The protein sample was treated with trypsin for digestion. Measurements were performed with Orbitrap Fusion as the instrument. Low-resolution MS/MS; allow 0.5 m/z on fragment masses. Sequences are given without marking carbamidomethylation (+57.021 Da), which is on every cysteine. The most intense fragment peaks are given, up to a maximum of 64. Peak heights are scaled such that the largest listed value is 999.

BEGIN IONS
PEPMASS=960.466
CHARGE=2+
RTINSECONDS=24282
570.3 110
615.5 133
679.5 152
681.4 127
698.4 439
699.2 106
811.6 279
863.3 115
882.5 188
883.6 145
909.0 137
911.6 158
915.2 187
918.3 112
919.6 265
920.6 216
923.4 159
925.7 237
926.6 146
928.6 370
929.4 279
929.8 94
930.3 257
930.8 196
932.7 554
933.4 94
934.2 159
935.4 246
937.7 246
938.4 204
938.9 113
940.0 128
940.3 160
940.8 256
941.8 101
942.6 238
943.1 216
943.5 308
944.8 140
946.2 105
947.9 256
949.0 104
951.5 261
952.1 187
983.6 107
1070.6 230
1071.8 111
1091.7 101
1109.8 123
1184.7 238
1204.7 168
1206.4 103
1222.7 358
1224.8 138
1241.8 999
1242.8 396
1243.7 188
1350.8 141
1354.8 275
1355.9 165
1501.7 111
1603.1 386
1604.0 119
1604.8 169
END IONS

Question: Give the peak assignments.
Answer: 570.3 y4, 679.5 b6, 681.4 y5-NH3, 698.4 y5, 811.6 y6, 882.5 y7, 919.6 b9-H2O, 937.7 b9, 951.5 parent-H2O²⁺, 983.6 y8, 1070.6 y9, 1071.8 y9 isotope, 1091.7 b11-H2O, 1109.8 b11, 1184.7 y10, 1204.7 b12-H2O, 1222.7 b12, 1241.8 y11, 1242.8 y11 isotope, 1350.8 b13, 1354.8 y12, 1355.9 y12 isotope, 1501.7 y13, 1603.1 y14, 1604.0 y14 isotope

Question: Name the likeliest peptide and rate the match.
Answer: M[Oxidation]AVTFLGNSTAIQEM[Oxidation]FK - 99%

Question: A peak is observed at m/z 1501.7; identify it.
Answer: You are looking at y13 at m/z 1501.7, which corresponds to the last 13 residues (FLGNSTAIQEMFK), charge 1+.

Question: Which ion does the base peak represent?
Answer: It is y11 at m/z 1241.8: the last 11 residues (GNSTAIQEMFK), charge 1+.